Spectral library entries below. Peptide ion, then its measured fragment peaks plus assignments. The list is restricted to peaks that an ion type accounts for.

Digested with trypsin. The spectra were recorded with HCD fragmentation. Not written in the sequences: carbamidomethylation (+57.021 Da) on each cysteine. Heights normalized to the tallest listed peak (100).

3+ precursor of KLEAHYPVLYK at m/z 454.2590
#1 147.112/80 y1
#2 281.653/11 b5-NH3 2+
#3 290.166/12 b5 2+
#4 292.167/9 y2-H2O
#5 310.177/40 y2
#6 310.212/12 int(PVL)
#7 338.145/11 int(EAH)
#8 420.225/9 b7 2+
#9 423.260/39 y3
#10 425.238/14 b4-NH3
#11 451.231/14 int(LEAH)
#12 469.758/12 b8 2+
#13 522.326/11 y4
#14 551.328/26 a5
#15 562.299/40 b5-NH3
#16 579.325/79 b5
#17 619.379/100 y5
#18 725.359/9 b6-NH3
#19 742.396/22 b6
#20 782.447/29 y6
Conf.: near certain

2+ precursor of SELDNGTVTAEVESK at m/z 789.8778
#1 147.113/5 y1
#2 183.113/3 int(TV-H2O)
#3 189.087/50 a2
#4 201.123/6 int(TV)
#5 216.135/2 y2-H2O
#6 217.082/100 b2
#7 229.118/13 int(LD)
#8 230.077/3 int(DN)
#9 234.145/25 y2
#10 302.135/7 int(TAE)
#11 312.154/2 b3-H2O
#12 330.165/11 b3
#13 343.164/5 int(LDN)
#14 345.177/14 y3-H2O
#15 363.187/26 y3
#16 388.145/2 int(DNGT)
#17 401.203/8 int(VTAE)
#18 427.185/6 b4-H2O
#19 445.192/12 b4
#20 462.256/28 y4
#21 502.252/2 y10-NH3 2+
#22 573.293/2 y5-H2O
#23 591.298/21 y5
#24 599.235/3 b6-NH3
#25 616.261/5 b6
#26 662.334/28 y6
#27 673.325/3 y13-NH3 2+
#28 700.284/3 b7-NH3
#29 745.368/2 y7-H2O
#30 763.384/69 y7
#31 862.451/44 y8
#32 963.498/27 y9
#33 1002.516/3 y10-H2O
#34 1020.521/38 y10
#35 1116.558/2 y11-H2O
#36 1117.546/7 y11-NH3
#37 1134.562/28 y11
#38 1231.580/5 y12-H2O
#39 1232.564/12 y12-NH3
#40 1249.595/30 y12
#41 1362.676/7 y13
Conf.: near certain

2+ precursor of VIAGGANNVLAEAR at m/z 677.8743
#1 157.133/5 int(IA-CO)
#2 158.091/1 y1-NH3
#3 175.119/11 y1
#4 185.128/4 int(IA)
#5 185.165/70 a2
#6 186.087/7 int(AN)
#7 213.159/34 b2
#8 229.092/1 int(NN)
#9 229.128/5 y2-NH3
#10 246.156/21 y2
#11 257.124/5 int(AGGA)
#12 284.196/5 b3
#13 300.128/1 int(ANN)
#14 375.197/9 y3
#15 428.226/1 y4-H2O
#16 446.235/21 y4
#17 559.319/39 y5
#18 563.285/3 y12-NH3 2+
#19 571.800/1 y12 2+
#20 572.300/2 y12 2+ isotope
#21 658.387/14 y6
#22 680.334/1 b8-NH3
#23 697.361/3 b8
#24 755.407/1 y7-NH3
#25 772.432/14 y7
#26 869.447/4 y8-NH3
#27 886.472/25 y8
#28 957.506/8 y9
#29 1014.532/14 y10
#30 1054.526/4 y11-NH3
#31 1071.551/46 y11
#32 1125.561/8 y12-NH3
#33 1142.589/100 y12
Conf.: near certain